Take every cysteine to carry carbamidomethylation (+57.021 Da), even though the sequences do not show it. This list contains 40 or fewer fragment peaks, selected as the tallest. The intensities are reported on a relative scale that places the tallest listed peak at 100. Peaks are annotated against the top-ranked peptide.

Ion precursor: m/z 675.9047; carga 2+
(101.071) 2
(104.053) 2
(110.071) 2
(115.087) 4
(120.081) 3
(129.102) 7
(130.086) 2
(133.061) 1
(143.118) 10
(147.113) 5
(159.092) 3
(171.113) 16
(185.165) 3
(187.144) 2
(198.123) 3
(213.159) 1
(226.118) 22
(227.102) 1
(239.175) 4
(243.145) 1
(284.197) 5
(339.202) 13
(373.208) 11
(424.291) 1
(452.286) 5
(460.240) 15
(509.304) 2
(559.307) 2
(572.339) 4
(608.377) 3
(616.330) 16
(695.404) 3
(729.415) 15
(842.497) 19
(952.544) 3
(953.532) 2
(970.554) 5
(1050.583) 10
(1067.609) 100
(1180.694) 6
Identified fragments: 101.071 is immonium Q, 129.102 is y1-H2O+, 130.086 is y1-NH3+, 143.118 is a2+, 147.113 is y1+, 171.113 is b2+, 198.123 is internal PQ-CO, 226.118 is internal PQ, 227.102 is internal PE, 284.197 is b3+, 339.202 is internal LPQ, 373.208 is y3+, 452.286 is internal LLPQ, 460.240 is y4+, 509.304 is b5+, 559.307 is y5+, 608.377 is internal PQLLGV, 616.330 is y6+, 729.415 is y7+, 842.497 is y8+, 952.544 is y9-H2O+, 953.532 is y9-NH3+, 970.554 is y9+, 1050.583 is y10-NH3+, 1067.609 is y10+, 1180.694 is y11+
Candidate: GLLPQLLGVSPEK - near certain, 99%
Elemental formula: C62H107N15O18 | Precursor error: +2.2 ppm | Explained intensity: 89% | Bond coverage: 10 of 12 | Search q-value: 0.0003 | Protein: EF-hand domain-containing protein (NEMVEDRAFT_v1g184535, A7S1I1) | Residues: 409-421 | Protein's organism: Nematostella vectensis | Residues whose order the peaks leave open: G1-L2, P11-E12

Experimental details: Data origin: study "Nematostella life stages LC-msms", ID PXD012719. This one is from Nematostella vectensis. The sample was digested using trypsin. MS instrument: Q Exactive. The peak lists were processed by MaxQuant, which moves fragments of known charge to their 1+ m/z.